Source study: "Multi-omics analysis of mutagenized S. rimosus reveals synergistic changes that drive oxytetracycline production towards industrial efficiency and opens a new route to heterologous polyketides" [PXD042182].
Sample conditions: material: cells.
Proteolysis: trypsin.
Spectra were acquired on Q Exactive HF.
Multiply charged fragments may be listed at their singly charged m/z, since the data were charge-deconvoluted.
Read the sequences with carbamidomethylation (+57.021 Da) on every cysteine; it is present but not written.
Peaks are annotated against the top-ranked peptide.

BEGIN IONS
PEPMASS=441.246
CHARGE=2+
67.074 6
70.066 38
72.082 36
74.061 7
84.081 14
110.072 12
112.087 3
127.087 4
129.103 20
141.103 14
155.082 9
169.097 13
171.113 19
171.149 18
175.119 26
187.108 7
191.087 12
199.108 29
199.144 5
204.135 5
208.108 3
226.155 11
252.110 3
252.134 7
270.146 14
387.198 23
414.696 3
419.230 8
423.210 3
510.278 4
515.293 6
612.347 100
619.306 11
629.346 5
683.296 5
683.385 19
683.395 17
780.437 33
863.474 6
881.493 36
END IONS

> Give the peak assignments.
y1 +R = 175.12; y3 +PD = 387.20; y4 +K = 515.29; y5 +P = 612.35; y6 +A = 683.39; y7 +P = 780.44; b2 +TP = 199.11; b3 +A = 270.15; b3-H2O = 252.13; a1 = 74.06; a2 = 171.11; int. PA-CO = 141.10; int. PA = 169.10; int. PK = 226.16; immonium P = 70.07; immonium K-NH3 = 84.08; immonium R-NH3 = 112.09

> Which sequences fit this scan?
TPAPKPDR
Confidence in the match: 0.99

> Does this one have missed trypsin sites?
Missed cleavages: none.

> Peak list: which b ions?
b2 and b3.

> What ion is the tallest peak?
m/z 612.347 is due to y5, that is, the last 5 residues (PKPDR), charge 1+.